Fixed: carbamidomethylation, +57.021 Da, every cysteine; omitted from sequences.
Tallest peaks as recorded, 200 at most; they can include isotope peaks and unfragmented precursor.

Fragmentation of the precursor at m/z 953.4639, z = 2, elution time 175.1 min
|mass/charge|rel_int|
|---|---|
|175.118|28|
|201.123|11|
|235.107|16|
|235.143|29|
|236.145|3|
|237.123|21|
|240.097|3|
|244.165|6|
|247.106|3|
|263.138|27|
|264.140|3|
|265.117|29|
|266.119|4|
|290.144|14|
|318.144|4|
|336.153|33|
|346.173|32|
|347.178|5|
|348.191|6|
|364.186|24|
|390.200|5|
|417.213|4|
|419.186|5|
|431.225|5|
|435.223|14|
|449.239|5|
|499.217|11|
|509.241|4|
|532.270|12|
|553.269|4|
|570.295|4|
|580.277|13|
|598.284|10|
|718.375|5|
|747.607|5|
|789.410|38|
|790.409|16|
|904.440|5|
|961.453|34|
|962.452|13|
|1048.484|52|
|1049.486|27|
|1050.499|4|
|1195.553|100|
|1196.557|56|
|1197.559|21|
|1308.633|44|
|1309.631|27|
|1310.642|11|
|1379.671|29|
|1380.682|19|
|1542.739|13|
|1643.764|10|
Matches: no peptide assigned
Neutral mass: 1904.913 Da

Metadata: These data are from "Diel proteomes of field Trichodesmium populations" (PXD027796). Recorded for this sample: organism: Trichodesmium; material: colonies of mixed morphology; setting: open ocean surface, subtropical Atlantic; extract: SDS protein extract, tryptic digest. The sample was digested using trypsin. Instrument: Q Exactive HF.